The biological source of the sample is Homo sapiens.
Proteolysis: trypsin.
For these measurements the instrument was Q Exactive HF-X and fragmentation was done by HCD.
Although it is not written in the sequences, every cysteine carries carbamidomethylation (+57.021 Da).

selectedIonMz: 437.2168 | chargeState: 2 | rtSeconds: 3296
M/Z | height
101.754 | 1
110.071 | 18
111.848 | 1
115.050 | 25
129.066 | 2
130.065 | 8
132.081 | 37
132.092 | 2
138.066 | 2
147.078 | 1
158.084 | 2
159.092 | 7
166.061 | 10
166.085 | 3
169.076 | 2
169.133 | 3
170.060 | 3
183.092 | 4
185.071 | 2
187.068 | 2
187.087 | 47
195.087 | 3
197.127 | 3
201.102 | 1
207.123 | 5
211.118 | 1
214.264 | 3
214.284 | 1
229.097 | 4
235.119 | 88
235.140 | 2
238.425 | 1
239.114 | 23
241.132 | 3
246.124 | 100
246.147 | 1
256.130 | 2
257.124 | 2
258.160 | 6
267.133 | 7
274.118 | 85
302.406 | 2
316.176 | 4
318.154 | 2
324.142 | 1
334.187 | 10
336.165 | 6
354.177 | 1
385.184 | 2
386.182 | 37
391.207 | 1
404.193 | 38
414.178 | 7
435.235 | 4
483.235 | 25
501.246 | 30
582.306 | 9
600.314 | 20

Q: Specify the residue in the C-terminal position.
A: Phenylalanine [F].

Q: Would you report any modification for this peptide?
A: No, nothing to report.

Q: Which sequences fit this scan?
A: SWVPHTF
Confidence: high

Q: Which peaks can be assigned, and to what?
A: 110.071 Imm-H; 159.092 Imm-W; 166.085 y1; 169.133 internal-VP-CO; 197.127 internal-VP; 207.123 internal-PH-CO; 211.118 internal-HT-CO; 235.119 internal-PH; 239.114 internal-HT; 246.124 a2; 267.133 y2; 274.118 b2; 318.154 internal-PHT-H2O; 334.187 internal-VPH; 336.165 internal-PHT; 386.182 y3-H2O; 404.193 y3; 435.235 internal-VPHT; 483.235 y4-H2O; 501.246 y4; 582.306 y5-H2O; 600.314 y5